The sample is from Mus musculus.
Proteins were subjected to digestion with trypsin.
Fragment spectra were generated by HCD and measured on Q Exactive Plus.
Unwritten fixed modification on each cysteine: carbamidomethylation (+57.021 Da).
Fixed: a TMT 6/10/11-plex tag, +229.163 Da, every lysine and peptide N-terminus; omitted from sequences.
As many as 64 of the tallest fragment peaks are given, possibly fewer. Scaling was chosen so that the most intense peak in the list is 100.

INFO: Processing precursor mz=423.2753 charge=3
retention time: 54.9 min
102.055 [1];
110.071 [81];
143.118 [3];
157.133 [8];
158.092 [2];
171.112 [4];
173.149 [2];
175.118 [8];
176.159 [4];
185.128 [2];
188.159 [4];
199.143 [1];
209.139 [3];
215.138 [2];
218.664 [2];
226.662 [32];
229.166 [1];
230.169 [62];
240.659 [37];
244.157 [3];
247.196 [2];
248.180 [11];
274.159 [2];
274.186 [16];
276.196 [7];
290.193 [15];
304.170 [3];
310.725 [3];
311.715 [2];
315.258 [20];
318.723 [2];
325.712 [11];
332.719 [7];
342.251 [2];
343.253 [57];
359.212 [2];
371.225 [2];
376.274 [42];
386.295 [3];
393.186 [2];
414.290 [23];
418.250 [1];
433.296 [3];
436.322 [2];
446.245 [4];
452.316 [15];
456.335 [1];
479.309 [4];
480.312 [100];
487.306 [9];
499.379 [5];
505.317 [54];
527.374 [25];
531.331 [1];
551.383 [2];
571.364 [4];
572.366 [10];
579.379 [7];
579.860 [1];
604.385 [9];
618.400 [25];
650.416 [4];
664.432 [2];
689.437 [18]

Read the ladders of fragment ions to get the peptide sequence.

The precursor ion at m/z 423.2753 carries charge 3+, so its neutral mass is 1266.804 Da.

y series read C-terminus first; origin at water plus a proton (19.018):
y1 376.274: +357.256 = K(+229.16)
y2 505.317: +129.043 = E
y3 618.400: +113.083 = L/I
y4 689.437: +71.037 = A
The last y ion falls 578.37 short of MH+, which corresponds to a gap, left open

From the N-terminus, the b series, with one proton (1.007) as its origin:
b1 343.253: +342.246 = L/I with the terminal +229.16
b2 480.312: +137.059 = H
b3 579.379: +99.067 = V
b4 650.416: +71.037 = A
Taking water and the last b ion from MH+ leaves 599.38 = a gap, left open

Record: peptide IHVALEK, matched; mass 1266.807 Da, calculated. The ladders do not distinguish L from I.

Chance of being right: 99%
Interpreted peaks: y1 (376.274), y2 (505.317), y3 (618.400), y4 (689.437), b1 (343.253), b2 (480.312), b2++ (240.659), b3 (579.379), b3++ (290.193), b4 (650.416), b4++ (325.712), y2-H2O (487.306), y2-H2O++ (244.157), a1 (315.258), a2 (452.316), a3 (551.383), int(VA-CO) (143.118), int(AL-CO) (157.133), int(VA) (171.112), int(AL) (185.128), imm E (102.055), imm H (110.071), tag ion (230.169)